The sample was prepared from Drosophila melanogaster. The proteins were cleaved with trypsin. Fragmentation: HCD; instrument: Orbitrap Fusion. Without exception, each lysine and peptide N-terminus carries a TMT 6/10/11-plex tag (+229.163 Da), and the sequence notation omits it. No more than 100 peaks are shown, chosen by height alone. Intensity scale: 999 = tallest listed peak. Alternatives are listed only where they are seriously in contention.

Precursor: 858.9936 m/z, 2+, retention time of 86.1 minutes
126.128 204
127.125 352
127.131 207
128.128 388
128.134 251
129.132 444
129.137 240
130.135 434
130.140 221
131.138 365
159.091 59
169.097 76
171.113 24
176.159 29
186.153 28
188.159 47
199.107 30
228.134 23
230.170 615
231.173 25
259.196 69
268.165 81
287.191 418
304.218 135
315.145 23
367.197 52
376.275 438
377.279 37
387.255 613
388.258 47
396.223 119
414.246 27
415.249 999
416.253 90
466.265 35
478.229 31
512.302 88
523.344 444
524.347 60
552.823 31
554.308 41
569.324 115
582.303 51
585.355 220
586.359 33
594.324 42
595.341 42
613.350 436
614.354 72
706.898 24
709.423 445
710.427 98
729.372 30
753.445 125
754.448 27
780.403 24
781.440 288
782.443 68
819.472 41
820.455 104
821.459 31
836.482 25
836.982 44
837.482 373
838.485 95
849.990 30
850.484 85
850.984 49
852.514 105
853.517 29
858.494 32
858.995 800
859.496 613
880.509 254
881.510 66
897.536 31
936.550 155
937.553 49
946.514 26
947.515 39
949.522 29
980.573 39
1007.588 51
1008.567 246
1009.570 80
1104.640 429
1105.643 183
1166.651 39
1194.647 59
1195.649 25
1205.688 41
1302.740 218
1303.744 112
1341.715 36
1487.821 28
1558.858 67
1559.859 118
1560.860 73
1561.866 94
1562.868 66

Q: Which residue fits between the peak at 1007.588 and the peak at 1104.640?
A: The interval measures 97.052 and matches proline (P), residue mass 97.053.

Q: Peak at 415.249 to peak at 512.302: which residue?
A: The gap is 97.053, which matches proline (P), residue mass 97.053.

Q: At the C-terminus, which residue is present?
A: Lysine [K].

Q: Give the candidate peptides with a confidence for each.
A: GQPTPAVQWFK
Confidence: confident

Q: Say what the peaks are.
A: 415.249 b2, 858.995 prec(2+), 230.170 tag ion, 387.255 a2, 859.496 prec(2+) 13C, 709.423 y3, 523.344 y2, 129.132 reporter ion, 376.275 y1, 613.350 b4, 130.135 reporter ion, 1104.640 y7, 287.191 b1, 128.128 reporter ion, 837.482 y4, 131.138 reporter ion, 127.125 reporter ion, 781.440 b6, 880.509 b7, 128.134 reporter ion, 1008.567 b8, 129.137 reporter ion, 130.140 reporter ion, 585.355 a4, 1302.740 y9, 127.131 reporter ion, 126.128 reporter ion, 1105.643 y7 13C, 936.550 y5, 753.445 a6, 396.223 PAVQ internal, 1303.744 y9 13C, 852.514 a7, 820.455 y4-NH3, 710.427 y3 13C, 838.485 y4 13C, 416.253 b2 13C, 512.302 b3, 850.484 prec-NH3(2+), 268.165 PAV internal, 1009.570 b8 13C, 169.097 PA internal, 614.354 b4 13C, 259.196 a1, 782.443 b6 13C, 881.510 b7 13C, 524.347 y2 13C, 159.091 imm. W, 1194.647 b9, 367.197 PTPA internal, 1007.588 y6, 582.303 PAVQW internal, 850.984 prec-NH3(2+) 13C, 937.553 y5 13C, 388.258 a2 13C, 594.324 PTPAVQ internal, 595.341 b4-H2O, 1205.688 y8, 819.472 y4-H2O, 980.573 a8, 1166.651 a9, 377.279 y1 13C, 1341.715 b10, 466.265 PTPAV internal, 586.359 a4 13C, 552.823 y7(2+), 821.459 y4-NH3 13C, 199.107 PT internal, 729.372 PAVQWF internal, 849.990 prec-H2O(2+), 853.517 a7 13C, 754.448 a6 13C, 231.173 tag ion 13C, 1195.649 b9 13C, 171.113 AV internal, 706.898 y10-H2O(2+), 228.134 VQ internal, 315.145 QW internal

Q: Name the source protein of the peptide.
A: Stretchin-Mlck, isoform R (Strn-Mlck, A1ZA73), residues 1093 to 1103.

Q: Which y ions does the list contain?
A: y1, y2, y3, y4, y5, y6, y7, y8 and y9.

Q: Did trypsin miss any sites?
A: Missed sites: 0.

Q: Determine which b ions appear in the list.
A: b1, b2, b3, b4, b6, b7, b8, b9 and b10.